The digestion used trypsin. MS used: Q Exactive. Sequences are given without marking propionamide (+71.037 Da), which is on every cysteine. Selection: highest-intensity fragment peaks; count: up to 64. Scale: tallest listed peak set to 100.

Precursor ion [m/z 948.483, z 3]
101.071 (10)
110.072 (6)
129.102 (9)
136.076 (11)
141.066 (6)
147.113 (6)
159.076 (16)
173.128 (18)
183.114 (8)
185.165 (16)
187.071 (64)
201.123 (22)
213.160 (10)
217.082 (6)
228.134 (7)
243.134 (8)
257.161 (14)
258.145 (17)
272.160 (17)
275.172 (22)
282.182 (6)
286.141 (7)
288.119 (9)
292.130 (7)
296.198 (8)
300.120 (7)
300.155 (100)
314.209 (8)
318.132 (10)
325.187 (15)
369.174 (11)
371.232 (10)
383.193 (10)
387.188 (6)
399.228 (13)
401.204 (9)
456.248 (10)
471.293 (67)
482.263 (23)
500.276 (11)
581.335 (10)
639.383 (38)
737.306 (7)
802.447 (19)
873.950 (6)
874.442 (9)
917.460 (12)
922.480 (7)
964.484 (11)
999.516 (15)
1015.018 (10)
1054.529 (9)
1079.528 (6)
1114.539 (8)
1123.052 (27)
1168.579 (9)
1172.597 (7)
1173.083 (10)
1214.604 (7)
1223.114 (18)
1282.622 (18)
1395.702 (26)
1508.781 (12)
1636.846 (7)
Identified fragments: 300.16 = b3, 471.29 = y4, 187.07 = b2, 639.38 = y6, 1123.05 = y19 2+, 1395.70 = y12, 482.26 = b5-H2O, 201.12 = internal-VT, 275.17 = y2, 802.45 = y7, 1223.11 = y21 2+, 173.13 = internal-VT-CO, 1282.62 = y11, 272.16 = a3, 258.15 = y2-NH3, 185.17 = internal-LV-CO, 159.08 = a2, 325.19 = internal-PVQ, 257.16 = y2-H2O, 399.23 = b4, 1508.78 = y13, 964.48 = y16 2+, 136.08 = imm(Y), 500.28 = b5, 213.16 = internal-LV, 318.13 = internal-SET, 581.34 = b6-H2O, 371.23 = a4, 101.07 = imm(Q), 1015.02 = y17 2+, 1054.53 = y9, 1168.58 = y10, 874.44 = y15-NH3 2+, 129.10 = y1-H2O, 296.20 = internal-LVT-H2O, 1114.54 = y19-NH3 2+, 314.21 = internal-LVT, 243.13 = internal-EL, 183.11 = internal-VT-H2O, 1214.60 = y21-NH3 2+, 228.13 = internal-LN, 1636.85 = y14, 300.12 = internal-SET-H2O, 1172.60 = y20 2+, 292.13 = internal-YQ, 110.07 = imm(H), 1079.53 = b10, 873.95 = y15-H2O 2+, 147.11 = y1, 217.08 = internal-SE
Top candidate: GELVTVSETYQQILNNHDYPAPVQK [99%]
Mods: none
Elemental formula: C126H195N33O42
Bond coverage: 19 of 24
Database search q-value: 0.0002
Neutral mass: 2842.427 Da